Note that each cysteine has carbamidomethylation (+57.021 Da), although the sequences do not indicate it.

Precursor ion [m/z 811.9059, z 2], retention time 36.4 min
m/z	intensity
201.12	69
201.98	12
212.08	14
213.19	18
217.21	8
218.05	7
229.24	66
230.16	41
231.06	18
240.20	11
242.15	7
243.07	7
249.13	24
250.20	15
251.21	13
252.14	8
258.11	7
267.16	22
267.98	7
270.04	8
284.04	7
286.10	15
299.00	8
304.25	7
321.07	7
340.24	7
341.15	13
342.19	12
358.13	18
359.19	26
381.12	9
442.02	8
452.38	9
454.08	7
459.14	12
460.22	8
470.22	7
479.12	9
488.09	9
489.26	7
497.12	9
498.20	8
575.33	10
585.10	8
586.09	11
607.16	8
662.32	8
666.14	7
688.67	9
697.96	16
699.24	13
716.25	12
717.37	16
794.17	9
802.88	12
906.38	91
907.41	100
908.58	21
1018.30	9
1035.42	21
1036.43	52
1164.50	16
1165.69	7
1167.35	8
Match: NNIGVESNSTFEIAK
Match confidence: 90%
PTMs: none
Formula: C69H111N19O26
Calculated monoisotopic mass: 1621.7948 Da
Precursor error: +1.5 ppm
Share of listed intensity explained: 19%
Cleavages seen: 2 of 14
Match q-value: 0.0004
Protein match: Uncharacterized protein YddM (yddM, P96650)
Measured neutral mass: 1621.797 Da
Ions assigned: 201.12 is a2; 212.08 is b2-NH3; 229.24 is b2; 381.12 is b4-H2O; 470.22 is a5; 607.16 is y5; 697.96 is y13^2+; 802.88 is precursor-H2O^2+

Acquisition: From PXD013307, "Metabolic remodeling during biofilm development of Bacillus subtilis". The biological material was derived from Bacillus subtilis subsp. subtilis NCIB 3610 = ATCC 6051 = DSM 10. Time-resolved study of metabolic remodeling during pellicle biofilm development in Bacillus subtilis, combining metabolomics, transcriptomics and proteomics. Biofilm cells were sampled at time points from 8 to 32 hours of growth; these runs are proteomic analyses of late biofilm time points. Experimental condition: strain: NCIB 3610; material: pellicle biofilm cells; time: 28 h. Enzymatic digestion was performed using trypsin. The data were collected using HCD fragmentation. Fragments were measured at unit resolution, so match them within 0.5 m/z.